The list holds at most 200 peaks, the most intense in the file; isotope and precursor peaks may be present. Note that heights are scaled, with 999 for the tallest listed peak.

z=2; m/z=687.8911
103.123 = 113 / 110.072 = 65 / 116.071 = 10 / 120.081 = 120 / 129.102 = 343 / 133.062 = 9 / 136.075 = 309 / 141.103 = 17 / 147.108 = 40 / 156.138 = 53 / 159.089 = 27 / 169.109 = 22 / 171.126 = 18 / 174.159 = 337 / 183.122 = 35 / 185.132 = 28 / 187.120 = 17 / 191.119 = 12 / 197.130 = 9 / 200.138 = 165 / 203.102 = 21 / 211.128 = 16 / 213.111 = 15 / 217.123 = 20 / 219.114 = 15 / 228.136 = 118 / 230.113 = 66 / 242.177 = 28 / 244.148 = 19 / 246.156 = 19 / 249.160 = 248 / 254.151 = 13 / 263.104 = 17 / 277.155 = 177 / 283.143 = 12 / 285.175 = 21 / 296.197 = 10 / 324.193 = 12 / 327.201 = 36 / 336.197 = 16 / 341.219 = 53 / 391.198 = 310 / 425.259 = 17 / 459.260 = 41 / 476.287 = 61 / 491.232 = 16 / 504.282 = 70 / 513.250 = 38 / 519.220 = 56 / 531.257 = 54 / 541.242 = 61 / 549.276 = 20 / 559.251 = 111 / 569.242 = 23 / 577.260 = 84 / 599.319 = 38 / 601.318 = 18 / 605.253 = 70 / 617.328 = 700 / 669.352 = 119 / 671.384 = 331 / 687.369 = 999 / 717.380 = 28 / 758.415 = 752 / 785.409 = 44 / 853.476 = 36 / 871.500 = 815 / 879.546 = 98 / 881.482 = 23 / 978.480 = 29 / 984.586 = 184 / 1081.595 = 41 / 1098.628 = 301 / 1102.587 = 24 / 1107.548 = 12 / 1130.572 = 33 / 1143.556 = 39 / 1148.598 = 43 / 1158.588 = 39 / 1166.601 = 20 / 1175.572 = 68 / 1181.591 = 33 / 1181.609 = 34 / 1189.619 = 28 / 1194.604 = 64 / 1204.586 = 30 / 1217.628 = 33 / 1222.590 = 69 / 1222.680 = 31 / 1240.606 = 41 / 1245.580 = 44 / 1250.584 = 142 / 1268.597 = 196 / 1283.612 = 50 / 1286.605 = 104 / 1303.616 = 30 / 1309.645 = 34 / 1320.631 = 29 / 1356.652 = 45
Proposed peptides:
1. YLNILSPTQVAR (99%)
Modified residues: none
Mass error: +0.7 ppm
Explained intensity: 42%
Cleavages seen: 6 of 11
Precursor neutral mass: 1373.768 Da
Stretches of unproven order: Y1-L2, P7-V10, A11-R12
Interpreted peaks: 246.156 y2, 671.384 y6, 336.197 y6^2, 758.415 y7, 871.500 y8, 984.586 y9, 1098.628 y10, 277.155 b2, 391.198 b3, 504.282 b4, 1081.595 y10-17, 249.160 a2, 476.287 a4, 200.138 internal-LN-28, 228.136 internal-LN, 230.113 internal-TQ, 341.219 internal-LNI, 136.075 imm. Y

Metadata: Proteolysis: trypsin.